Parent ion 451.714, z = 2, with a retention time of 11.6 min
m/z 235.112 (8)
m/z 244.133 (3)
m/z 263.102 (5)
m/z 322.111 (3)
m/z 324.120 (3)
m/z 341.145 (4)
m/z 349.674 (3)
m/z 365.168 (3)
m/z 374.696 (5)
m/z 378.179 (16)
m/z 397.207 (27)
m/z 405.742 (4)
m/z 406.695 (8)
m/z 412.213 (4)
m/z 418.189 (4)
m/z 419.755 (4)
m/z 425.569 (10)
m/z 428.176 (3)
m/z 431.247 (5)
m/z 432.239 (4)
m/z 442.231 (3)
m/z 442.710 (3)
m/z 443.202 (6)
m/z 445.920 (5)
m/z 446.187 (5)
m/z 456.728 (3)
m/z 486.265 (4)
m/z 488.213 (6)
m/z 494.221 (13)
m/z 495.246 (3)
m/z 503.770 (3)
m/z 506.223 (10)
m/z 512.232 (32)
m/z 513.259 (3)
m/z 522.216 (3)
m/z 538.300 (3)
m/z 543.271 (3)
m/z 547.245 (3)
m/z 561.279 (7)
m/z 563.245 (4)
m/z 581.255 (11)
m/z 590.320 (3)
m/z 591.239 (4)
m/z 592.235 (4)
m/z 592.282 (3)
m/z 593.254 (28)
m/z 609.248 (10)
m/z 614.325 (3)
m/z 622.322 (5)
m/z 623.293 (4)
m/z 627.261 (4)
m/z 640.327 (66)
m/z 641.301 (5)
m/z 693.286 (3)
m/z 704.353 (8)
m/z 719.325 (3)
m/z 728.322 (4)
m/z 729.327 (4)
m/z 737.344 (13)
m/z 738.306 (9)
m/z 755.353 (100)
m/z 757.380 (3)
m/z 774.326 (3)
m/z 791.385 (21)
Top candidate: FDKDSYK
Assignment confidence: firm
Mods: none
Bonds covered: 5 of 6
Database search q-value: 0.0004
Measured neutral mass: 901.413 Da
Order not fixed by the main ion series: Y6-K7
Ions assigned: 263.102: b2+, 378.179: y6++, 397.207: y3+, 442.710: parent-H2O++, 443.202: parent-NH3++, 446.187: int(DKDS), 488.213: b4-H2O+, 494.221: y4-H2O+, 506.223: b4+, 512.232: y4+, 593.254: b5+, 622.322: y5-H2O+, 640.327: y5+, 737.344: y6-H2O+, 738.306: b6-H2O+, 755.353: y6+

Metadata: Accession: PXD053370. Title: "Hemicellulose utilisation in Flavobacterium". The sample was sourced from Flavobacterium sp. F52. Cultures harvested at mid-late growth, lysed by boiling in LDS buffer, single SDS-PAGE gel band excised, reduced/alkylated, trypsin digested; nanoLC-ESI-MS/MS on Orbitrap Fusion, 60 min gradient, 25 cm column; MaxQuant LFQ. Recorded for this sample: material: whole cells; medium: minimal A medium with glucose. Cleaved with trypsin. The instrument in this experiment was Orbitrap Fusion.